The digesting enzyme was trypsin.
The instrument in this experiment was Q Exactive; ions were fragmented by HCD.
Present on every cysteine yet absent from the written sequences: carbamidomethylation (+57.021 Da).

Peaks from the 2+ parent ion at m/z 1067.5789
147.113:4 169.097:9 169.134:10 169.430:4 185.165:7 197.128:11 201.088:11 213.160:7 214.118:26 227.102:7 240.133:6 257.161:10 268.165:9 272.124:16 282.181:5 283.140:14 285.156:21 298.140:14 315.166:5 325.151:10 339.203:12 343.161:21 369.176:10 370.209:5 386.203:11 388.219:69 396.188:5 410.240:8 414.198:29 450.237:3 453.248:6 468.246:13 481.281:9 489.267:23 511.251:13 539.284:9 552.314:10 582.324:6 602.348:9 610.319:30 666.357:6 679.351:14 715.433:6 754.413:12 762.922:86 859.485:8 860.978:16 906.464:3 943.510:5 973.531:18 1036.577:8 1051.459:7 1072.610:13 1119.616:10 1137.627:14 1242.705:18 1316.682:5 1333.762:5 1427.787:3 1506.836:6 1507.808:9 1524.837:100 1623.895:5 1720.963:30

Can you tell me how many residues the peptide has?
23 residues.

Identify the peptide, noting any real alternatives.
AAAAEPVPGQGLVNGSLLTPSGK
Assignment confidence: 0.99

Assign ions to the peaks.
147.113	y1
388.219	y4
489.267	y5
602.348	y6
715.433	y7
859.485	y9
973.531	y10
1072.610	y11
1242.705	y13
1427.787	y15
1524.837	y16
762.922	y16^2+
1623.895	y17
1720.963	y18
860.978	y18^2+
214.118	b3
285.156	b4
414.198	b5
511.251	b6
610.319	b7
370.209	y4-H2O
1506.836	y16-H2O
1507.808	y16-NH3
754.413	y16-NH3^2+
396.188	b5-H2O
257.161	a4
386.203	a5
582.324	a7
169.134	int(PV-CO)
185.165	int(LV-CO)
197.128	int(PV)
201.088	int(AE)
213.160	int(LV)
227.102	int(EP)
272.124	int(AAE)
283.140	int(PGQ)
298.140	int(AEP)
343.161	int(AAAE)
369.176	int(AAEP)
453.248	int(PGQGL)
552.314	int(PGQGLV)

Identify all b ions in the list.
b3, b4, b5, b6 and b7.

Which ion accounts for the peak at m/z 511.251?
At m/z 511.251: b6, corresponding to the first 6 residues (AAAAEP), charge 1+.